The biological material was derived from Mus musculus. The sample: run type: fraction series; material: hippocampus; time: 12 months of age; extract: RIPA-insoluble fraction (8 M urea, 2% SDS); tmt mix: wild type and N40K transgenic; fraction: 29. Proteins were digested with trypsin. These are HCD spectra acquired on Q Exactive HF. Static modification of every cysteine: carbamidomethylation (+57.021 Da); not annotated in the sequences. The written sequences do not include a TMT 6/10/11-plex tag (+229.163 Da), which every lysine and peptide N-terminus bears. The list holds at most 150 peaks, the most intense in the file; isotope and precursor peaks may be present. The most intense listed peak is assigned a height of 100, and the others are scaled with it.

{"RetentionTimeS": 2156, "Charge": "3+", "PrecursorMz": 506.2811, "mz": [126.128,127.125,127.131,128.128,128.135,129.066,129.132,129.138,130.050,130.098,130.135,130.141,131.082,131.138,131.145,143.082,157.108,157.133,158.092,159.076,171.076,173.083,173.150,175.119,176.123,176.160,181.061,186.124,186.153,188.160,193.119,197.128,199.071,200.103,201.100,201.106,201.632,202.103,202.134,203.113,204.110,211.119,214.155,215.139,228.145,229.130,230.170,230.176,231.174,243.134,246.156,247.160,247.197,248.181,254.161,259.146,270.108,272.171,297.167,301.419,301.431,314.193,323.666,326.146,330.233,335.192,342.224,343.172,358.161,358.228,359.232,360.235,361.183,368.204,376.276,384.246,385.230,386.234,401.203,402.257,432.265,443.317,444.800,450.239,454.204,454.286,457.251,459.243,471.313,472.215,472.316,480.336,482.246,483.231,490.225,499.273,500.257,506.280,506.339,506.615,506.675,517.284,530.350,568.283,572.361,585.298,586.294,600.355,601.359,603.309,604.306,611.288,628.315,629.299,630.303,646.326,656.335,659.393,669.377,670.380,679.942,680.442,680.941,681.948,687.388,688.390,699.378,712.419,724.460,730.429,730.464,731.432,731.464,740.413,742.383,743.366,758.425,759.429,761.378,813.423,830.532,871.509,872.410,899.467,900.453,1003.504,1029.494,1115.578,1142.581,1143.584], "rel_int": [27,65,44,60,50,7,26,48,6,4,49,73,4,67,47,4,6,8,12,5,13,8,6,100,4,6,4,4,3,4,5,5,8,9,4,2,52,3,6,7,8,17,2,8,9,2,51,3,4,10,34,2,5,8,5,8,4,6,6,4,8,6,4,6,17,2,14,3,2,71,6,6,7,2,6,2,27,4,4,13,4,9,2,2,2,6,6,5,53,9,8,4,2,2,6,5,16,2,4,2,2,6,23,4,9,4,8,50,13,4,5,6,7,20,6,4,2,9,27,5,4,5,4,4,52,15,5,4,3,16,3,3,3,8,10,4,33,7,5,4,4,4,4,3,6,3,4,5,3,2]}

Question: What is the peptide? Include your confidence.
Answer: QLESAIEDARR
ID confidence: secure, 99%
Runners-up: nothing close

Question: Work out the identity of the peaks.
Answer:
175.119 → y1
402.257 → y3
201.632 → y3^2
517.284 → y4
259.146 → y4^2
646.326 → y5
323.666 → y5^2
459.243 → y8^2
358.228 → b1
471.313 → b2
600.355 → b3
687.388 → b4
758.425 → b5
871.509 → b6
1115.578 → b8
157.108 → y1-18
158.092 → y1-17
314.193 → y2-17
384.246 → y3-18
385.230 → y3-17
193.119 → y3-17^2
499.273 → y4-18
500.257 → y4-17
628.315 → y5-18
629.299 → y5-17
742.383 → y6-17
813.423 → y7-17
899.467 → y8-18
900.453 → y8-17
450.239 → y8-18^2
1029.494 → y9-17
1142.581 → y10-17
454.286 → b2-17
669.377 → b4-18
740.413 → b5-18
330.233 → a1
443.317 → a2
572.361 → a3
659.393 → a4
730.429 → a5
506.280 → prec^3
131.082 → internal SA-28
159.076 → internal SA
215.139 → internal LE-28
228.145 → internal AR
243.134 → internal LE
343.172 → internal DAR
358.161 → internal IED
401.203 → internal LESA
472.215 → internal EDAR
230.170 → tag ion
126.128 → reporter
127.125 → reporter
127.131 → reporter
128.128 → reporter
128.135 → reporter
129.132 → reporter
129.138 → reporter
130.135 → reporter
130.141 → reporter
131.138 → reporter
131.145 → reporter
176.123 → y1+i
202.134 → y3^2+i
231.174 → tag ion+i
359.232 → b1+i
386.234 → y3-17+i
472.316 → b2+i
506.615 → prec^3+i
601.359 → b3+i
630.303 → y5-17+i
670.380 → b4-18+i
688.390 → b4+i
731.432 → a5+i
759.429 → b5+i
1143.584 → y10-17+i

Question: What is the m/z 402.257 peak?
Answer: The ion y3 gives the peak at m/z 402.257; it corresponds to the last 3 residues (ARR), charge 1+.

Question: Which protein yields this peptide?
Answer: Outer dense fiber protein 2 (Odf2, A3KGV1), residues 714 to 724.

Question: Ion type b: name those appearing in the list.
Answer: b1, b2, b3, b4, b5, b6 and b8.